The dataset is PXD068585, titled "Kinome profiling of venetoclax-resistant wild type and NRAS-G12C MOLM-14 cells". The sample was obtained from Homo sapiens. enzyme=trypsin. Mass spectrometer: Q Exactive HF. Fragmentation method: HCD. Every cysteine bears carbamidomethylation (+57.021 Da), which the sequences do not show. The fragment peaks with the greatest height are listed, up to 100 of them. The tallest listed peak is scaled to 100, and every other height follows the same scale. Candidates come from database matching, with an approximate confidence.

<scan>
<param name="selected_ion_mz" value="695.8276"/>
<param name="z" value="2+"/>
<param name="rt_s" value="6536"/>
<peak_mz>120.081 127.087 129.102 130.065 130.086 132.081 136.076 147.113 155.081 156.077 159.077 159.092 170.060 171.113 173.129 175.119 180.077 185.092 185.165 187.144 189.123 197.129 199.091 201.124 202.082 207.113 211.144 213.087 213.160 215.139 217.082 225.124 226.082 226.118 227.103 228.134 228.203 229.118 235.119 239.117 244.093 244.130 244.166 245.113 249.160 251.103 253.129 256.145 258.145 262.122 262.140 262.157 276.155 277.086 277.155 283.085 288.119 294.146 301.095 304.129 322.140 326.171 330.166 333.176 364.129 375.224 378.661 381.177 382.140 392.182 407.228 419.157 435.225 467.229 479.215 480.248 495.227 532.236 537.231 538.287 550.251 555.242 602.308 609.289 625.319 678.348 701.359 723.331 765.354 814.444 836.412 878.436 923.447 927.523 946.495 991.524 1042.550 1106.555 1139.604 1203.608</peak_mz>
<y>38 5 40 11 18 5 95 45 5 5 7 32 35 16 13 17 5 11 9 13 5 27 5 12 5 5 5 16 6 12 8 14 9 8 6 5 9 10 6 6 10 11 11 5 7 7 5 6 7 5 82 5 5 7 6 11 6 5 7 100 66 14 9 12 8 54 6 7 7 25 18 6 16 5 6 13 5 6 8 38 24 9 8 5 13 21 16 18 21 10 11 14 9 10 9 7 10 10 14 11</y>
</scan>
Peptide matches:
1) [Gln->pyro-Glu]-QLENSLNEFGEK, 0.99
Formula: C60H91N15O23
Calculated monoisotopic mass: 1389.6412 Da
Precursor mass error: -0.4 ppm
Explained intensity: 20%
Bonds covered: 9 of 11
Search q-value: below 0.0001
Neutral mass: 1389.641 Da
Identified fragments: y1 = 147.11, y2 = 276.16, y3 = 333.18, y4 = 480.25, y5 = 609.29, y6 = 723.33, y7 = 836.41, y8 = 923.45, b2 = 225.12, b5 = 555.24, y1-H2O = 129.10, y1-NH3 = 130.09, y2-H2O = 258.15, b2-H2O = 207.11, b5-H2O = 537.23, a2 = 197.13, a3 = 326.17, imm(F) = 120.08
Likely interfering peptide: WPDLLTEM[Oxidation]VNR, charge 2, m/z 695.34; its peaks: y1 = 175.12, y6 = 765.35, y7 = 878.44, y8 = 991.52, y9 = 1106.56, y10 = 1203.61